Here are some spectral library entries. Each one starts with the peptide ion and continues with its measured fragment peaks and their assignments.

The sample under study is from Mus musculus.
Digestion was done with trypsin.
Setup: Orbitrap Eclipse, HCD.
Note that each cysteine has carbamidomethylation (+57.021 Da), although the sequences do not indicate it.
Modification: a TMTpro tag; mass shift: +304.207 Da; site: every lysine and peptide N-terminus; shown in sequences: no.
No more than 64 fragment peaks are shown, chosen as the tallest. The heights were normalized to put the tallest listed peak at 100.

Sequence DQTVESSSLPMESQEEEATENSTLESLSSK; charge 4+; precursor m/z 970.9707
- 153.102 (5)
- 173.128 (6)
- 181.548 (5)
- 199.071 (8)
- 201.105 (12) "internal PM-CO"
- 226.082 (8)
- 229.100 (15) "internal PM"
- 229.118 (5) "internal VE"
- 230.170 (8)
- 241.082 (5) "internal EE-H2O"
- 259.092 (5) "internal EE"
- 305.214 (6) "intact tag"
- 312.155 (4)
- 316.172 (11)
- 325.177 (6)
- 337.114 (5)
- 345.140 (8) "internal ESQ"
- 355.125 (6)
- 358.143 (23) "internal PME"
- 365.706 (34)
- 374.711 (24)
- 420.241 (13) "b1"
- 430.227 (5)
- 439.233 (25)
- 445.175 (8) "internal PMES"
- 451.320 (48) "y1"
- 473.743 (5)
- 482.749 (16)
- 508.254 (6)
- 538.352 (52) "y2"
- 542.765 (5)
- 548.300 (13) "b2"
- 551.770 (7)
- 560.776 (5)
- 573.233 (9) "internal PMESQ"
- 589.363 (5)
- 625.383 (100) "y3"
- 631.337 (19) "b3-H2O"
- 649.347 (48) "b3"
- 702.276 (11) "internal PMESQE"
- 720.420 (4) "a4"
- 730.405 (5) "b4-H2O"
- 738.467 (20) "y4"
- 748.415 (53) "b4"
- 825.499 (34) "y5"
- 831.319 (8)
- 877.458 (33) "b5"
- 936.531 (5) "y6-H2O"
- 954.541 (23) "y6"
- 960.360 (10)
- 964.489 (12) "b6"
- 1031.397 (8)
- 1033.511 (9) "b7-H2O"
- 1051.521 (8) "b7"
- 1067.625 (10) "y7"
- 1102.532 (9)
- 1114.433 (5)
- 1120.542 (50) "b8-H2O"
- 1138.553 (26) "b8"
- 1168.672 (6) "y8"
- 1223.642 (7) "a9"
- 1233.627 (33) "b9-H2O"
- 1251.637 (29) "b9"
- 1255.706 (5) "y9"
Match probability: 99%